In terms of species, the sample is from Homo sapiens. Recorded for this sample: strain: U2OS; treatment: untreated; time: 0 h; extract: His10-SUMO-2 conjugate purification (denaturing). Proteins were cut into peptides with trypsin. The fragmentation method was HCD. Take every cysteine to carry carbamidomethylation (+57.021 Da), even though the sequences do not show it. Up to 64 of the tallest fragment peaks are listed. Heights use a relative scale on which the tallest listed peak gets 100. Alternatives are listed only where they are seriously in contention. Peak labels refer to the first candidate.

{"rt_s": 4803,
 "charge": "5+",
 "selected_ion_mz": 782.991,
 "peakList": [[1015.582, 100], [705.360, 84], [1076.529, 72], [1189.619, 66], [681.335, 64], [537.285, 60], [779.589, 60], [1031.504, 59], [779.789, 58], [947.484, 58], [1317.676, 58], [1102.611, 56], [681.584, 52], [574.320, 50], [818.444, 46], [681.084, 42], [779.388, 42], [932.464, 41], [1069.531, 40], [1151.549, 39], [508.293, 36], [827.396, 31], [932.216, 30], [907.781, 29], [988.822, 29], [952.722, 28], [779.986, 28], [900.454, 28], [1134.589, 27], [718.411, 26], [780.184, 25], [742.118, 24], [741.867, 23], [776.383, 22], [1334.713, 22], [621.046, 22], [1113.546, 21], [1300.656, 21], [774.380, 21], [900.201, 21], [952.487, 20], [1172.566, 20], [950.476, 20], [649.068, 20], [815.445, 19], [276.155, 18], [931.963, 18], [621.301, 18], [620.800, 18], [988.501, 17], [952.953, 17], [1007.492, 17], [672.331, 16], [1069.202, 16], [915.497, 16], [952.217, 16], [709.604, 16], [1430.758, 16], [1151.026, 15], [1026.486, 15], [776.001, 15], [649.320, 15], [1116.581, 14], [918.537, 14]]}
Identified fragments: 276.155 -> y2, 574.320 -> y5, 705.360 -> y6, 818.444 -> y7, 947.484 -> y8, 1076.529 -> y9, 1189.619 -> y10, 1317.676 -> y11, 1430.758 -> y12, 537.285 -> b13³⁺, 1007.492 -> b17²⁺, 827.396 -> b21³⁺, 907.781 -> b23³⁺, 1031.504 -> b26³⁺, 1069.202 -> b27³⁺, 1300.656 -> y11-NH3, 779.388 -> precursor-NH3⁵⁺, 779.589 -> precursor-NH3⁵⁺ 13C, 779.789 -> precursor-NH3⁵⁺ 13C2, 779.986 -> precursor-NH3⁵⁺ 13C3, 1069.531 -> b27³⁺ 13C
Proposed peptide: NAQLLEEVRRREDSMADNSQHLQIEELMNALEK with an M+1 precursor
Confidence: 0.80
Other candidates: something unlisted (prob. 0.20)
Precursor neutral mass: 3909.919 Da (M+1 peak)